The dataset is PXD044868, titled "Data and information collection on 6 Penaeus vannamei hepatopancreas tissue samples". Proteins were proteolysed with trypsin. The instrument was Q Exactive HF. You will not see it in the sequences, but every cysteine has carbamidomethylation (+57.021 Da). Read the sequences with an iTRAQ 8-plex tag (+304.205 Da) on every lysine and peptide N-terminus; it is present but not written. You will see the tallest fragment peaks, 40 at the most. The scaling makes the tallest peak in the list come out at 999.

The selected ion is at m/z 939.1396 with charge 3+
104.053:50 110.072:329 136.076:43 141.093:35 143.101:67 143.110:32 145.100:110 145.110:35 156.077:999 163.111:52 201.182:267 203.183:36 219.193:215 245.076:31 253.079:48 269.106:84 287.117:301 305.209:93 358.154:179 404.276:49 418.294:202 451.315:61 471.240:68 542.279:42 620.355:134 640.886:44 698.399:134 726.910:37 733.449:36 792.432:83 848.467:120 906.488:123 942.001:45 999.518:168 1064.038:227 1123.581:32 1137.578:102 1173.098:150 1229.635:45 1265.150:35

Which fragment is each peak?
156.077 → y1 +H
287.117 → y2 +M
358.154 → y3 +A
471.240 → y4 +L
542.279 → y5 +A
418.294 → b1 +L
620.355 → b3 +SD
848.467 → b5 +ID
640.886 → b6^2 +K
698.399 → b7^2 +D
726.910 → b8^2 +G
792.432 → b9^2 +M
906.488 → b11^2 +LD
942.001 → b12^2 +A
999.518 → b13^2 +D
1064.038 → b14^2 +E
1137.578 → b15^2 +F
1173.098 → b16^2 +A
1229.635 → b17^2 +L
1265.150 → b18^2 +A
269.106 → y2-H2O
245.076 → internal DE
104.053 → imm. M
110.072 → imm. H

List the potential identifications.
LSDIDKDGMLDADEFALAMH
How sure: near certain, 99%

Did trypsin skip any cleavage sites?
1 skipped, after K6.

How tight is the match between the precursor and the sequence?
We calculate m/z 939.1416, so the error is -2.1 ppm.

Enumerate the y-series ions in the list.
y1, y2, y3, y4 and y5.

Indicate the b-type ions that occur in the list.
b1, b3, b5, b6, b7, b8, b9, b11, b12, b13, b14, b15, b16, b17 and b18.